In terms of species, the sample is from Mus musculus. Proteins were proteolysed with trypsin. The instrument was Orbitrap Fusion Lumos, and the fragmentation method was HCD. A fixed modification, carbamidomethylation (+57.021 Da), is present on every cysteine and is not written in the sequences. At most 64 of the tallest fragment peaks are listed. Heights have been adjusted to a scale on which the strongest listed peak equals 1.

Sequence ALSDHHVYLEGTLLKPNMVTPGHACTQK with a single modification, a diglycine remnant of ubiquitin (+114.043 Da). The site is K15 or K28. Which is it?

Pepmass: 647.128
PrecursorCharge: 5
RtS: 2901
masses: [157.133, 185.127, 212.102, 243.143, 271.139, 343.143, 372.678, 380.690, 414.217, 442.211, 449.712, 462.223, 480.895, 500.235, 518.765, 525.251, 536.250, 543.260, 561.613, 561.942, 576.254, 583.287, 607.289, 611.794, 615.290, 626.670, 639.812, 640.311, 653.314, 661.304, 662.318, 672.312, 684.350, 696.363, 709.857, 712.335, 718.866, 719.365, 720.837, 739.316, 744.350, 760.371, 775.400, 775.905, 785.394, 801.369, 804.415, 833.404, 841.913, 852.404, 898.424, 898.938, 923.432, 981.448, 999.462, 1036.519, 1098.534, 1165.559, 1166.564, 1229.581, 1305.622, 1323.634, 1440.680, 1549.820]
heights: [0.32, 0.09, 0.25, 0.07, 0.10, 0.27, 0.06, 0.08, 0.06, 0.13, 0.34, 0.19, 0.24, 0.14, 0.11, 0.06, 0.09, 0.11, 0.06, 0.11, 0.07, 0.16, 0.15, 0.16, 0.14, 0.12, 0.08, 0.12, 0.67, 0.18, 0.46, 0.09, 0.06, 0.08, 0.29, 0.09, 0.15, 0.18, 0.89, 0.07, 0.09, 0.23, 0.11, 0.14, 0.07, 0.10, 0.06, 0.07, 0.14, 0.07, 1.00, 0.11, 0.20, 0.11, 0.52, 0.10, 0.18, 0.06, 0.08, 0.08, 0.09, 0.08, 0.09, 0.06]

With the modification at K15, the peptide reads ALSDHHVYLEGTLLK(gg)PNMVTPGHACTQK. K15 fits y13++ at 720.837, y8+ at 898.424 and y9+ at 999.462; the alternative, K28, fails to.

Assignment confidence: 99%
What each peak is:
ion	m/z
a2+	157.13
b2+	185.13
int(PN)	212.10
int(PNM)	343.14
y6++	372.68
b7++	380.69
int(PNMV)	442.21
y8++	449.71
b8++	462.22
y13+++	480.90
y9++	500.24
b9++	518.77
y4+	536.25
int(PNMVT)	543.26
y14+++	561.61
y14+++ isotope	561.94
b10++	583.29
y5+	607.29
b11++	611.79
y11++	615.29
int(PNMVTP)	640.31
b12-H2O++	653.31
b6+	661.30
b12++	662.32
y12++	672.31
b13-H2O++	709.86
y13-NH3++	712.34
b13++	718.87
b13++ isotope	719.37
y13++	720.84
y6+	744.35
b7+	760.37
b14++	775.40
b14++ isotope	775.91
y7+	801.37
y14-NH3++	833.40
y14++	841.91
y8+	898.42
b8+	923.43
y9-H2O+	981.45
y9+	999.46
b9+	1036.52
y10+	1098.53
b10+	1165.56
b10+ isotope	1166.56
y11+	1229.58
b12-H2O+	1305.62
b12+	1323.63
y13+	1440.68
b14+	1549.82